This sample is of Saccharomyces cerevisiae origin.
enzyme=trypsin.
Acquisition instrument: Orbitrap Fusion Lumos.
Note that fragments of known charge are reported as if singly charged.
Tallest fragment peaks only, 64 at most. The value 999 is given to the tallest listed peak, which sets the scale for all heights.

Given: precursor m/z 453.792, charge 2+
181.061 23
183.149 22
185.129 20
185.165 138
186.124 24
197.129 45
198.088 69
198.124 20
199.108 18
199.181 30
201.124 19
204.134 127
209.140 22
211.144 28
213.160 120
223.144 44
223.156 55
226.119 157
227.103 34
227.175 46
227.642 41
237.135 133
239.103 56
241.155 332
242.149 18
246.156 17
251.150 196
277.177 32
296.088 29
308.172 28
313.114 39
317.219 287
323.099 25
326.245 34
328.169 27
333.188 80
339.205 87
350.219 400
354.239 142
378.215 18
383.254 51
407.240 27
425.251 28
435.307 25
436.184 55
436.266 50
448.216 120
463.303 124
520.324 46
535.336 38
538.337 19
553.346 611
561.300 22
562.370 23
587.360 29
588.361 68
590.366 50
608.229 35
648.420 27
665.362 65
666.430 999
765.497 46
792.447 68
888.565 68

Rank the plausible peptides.
- [Formyl]-IVLVHLGK	0.90

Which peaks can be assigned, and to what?
204.13 (y2), 317.22 (y3), 227.64 (y4^2), 553.35 (y5), 277.18 (y5^2), 666.43 (y6), 765.50 (y7), 383.25 (y7^2), 241.16 (b2), 354.24 (b3), 590.37 (b5), 186.12 (y2-H2O), 436.27 (y4-H2O), 223.14 (b2-H2O), 213.16 (a2), 326.25 (a3), 562.37 (a5), 209.14 (internal-VH-CO), 223.16 (internal-HL-CO), 237.14 (internal-VH), 251.15 (internal-HL), 308.17 (internal-HLG), 350.22 (internal-LVH), 407.24 (internal-VHLG), 463.30 (internal-LVHL)

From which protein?
DNA-directed RNA polymerase I subunit RPA135 (RPA135, P22138), residues 357 to 364.

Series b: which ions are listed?
b2, b3 and b5.

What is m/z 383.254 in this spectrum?
The identity of the m/z 383.254 peak is y7^2: the last 7 residues (VLVHLGK), charge 2+.

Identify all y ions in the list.
y2, y3, y4, y5, y6 and y7.